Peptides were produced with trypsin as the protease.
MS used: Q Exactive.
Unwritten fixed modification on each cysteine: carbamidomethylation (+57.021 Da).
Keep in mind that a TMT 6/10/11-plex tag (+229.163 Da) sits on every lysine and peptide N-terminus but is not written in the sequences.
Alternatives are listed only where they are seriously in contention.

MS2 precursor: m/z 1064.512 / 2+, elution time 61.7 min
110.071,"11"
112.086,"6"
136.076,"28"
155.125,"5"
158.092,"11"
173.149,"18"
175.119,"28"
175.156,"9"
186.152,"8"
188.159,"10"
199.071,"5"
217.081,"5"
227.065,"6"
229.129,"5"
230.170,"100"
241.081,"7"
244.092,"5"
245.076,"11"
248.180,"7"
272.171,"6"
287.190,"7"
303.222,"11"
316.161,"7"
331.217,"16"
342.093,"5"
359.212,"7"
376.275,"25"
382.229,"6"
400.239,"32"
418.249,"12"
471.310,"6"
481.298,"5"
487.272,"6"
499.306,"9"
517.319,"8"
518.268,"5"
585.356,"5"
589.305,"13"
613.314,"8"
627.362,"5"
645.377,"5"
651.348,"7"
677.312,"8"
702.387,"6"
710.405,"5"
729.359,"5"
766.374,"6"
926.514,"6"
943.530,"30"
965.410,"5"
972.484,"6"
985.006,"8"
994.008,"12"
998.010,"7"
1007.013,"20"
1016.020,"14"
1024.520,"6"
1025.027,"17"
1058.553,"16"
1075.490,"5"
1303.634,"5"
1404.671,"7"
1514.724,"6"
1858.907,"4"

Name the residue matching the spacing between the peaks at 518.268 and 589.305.
A difference of 71.037 is observed; it matches alanine (A), residue mass 71.037.

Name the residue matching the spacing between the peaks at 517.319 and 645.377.
They sit 128.058 apart, and that matches glutamine (Q) (residue mass 128.059).

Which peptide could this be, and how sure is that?
* TSVQT[Phospho]EDDQLIAGQSAR (0.98)

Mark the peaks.
230.170 [intact tag], 400.239 [b2-H2O], 943.530 [y9], 175.119 [y1], 1058.553 [y10], 331.217 [b1], 589.305 [y6], 418.249 [b2], 303.222 [a1], 158.092 [y1-NH3], 499.306 [b3-H2O], 517.319 [b3], 316.161 [y3-NH3], 112.086 [imm R-NH3], 972.484 [b7-H3PO4], 702.387 [y7], 518.268 [y5], 645.377 [b4], 229.129 [y2-NH3], 627.362 [b4-H2O]

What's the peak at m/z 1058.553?
The peak at m/z 1058.553 comes from y10, that is, the last 10 residues (DQLIAGQSAR), charge 1+.

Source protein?
Catenin alpha-1 (CTNNA1, P35221), residues 654 to 670; it is shared, with other genes numbering 1.

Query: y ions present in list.
y1, y5, y6, y7, y9 and y10.